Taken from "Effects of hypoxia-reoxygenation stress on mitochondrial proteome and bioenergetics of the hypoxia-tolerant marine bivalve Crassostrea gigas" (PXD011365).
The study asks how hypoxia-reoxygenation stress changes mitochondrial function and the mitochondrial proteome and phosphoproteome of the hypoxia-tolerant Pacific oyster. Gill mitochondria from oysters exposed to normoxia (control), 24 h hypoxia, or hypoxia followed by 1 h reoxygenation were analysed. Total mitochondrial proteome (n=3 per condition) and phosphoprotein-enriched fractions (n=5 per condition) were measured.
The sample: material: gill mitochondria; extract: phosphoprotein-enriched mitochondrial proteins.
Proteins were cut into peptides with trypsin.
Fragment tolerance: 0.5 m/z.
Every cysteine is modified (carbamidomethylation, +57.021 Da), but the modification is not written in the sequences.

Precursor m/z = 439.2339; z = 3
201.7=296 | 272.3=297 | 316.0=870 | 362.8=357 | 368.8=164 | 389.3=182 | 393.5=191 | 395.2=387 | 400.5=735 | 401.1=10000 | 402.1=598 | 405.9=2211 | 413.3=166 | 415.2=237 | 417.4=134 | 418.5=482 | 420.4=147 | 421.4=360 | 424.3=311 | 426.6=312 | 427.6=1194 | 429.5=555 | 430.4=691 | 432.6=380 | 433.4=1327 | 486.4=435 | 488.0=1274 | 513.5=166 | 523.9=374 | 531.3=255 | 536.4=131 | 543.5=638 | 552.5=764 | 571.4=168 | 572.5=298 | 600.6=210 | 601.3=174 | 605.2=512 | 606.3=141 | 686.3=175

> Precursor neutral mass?
(m/z − 1.00728) × 3 = 1314.680 Da.

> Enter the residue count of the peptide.
11 residues in total.

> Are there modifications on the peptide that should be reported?
Nope.

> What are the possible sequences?
* DPESKEVEVKR	very high

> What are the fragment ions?
m/z 316.0: y5++
m/z 401.1: y10+++
m/z 433.4: prec-H2O+++
m/z 488.0: y8++
m/z 531.3: y4
m/z 552.5: y9++
m/z 686.3: b6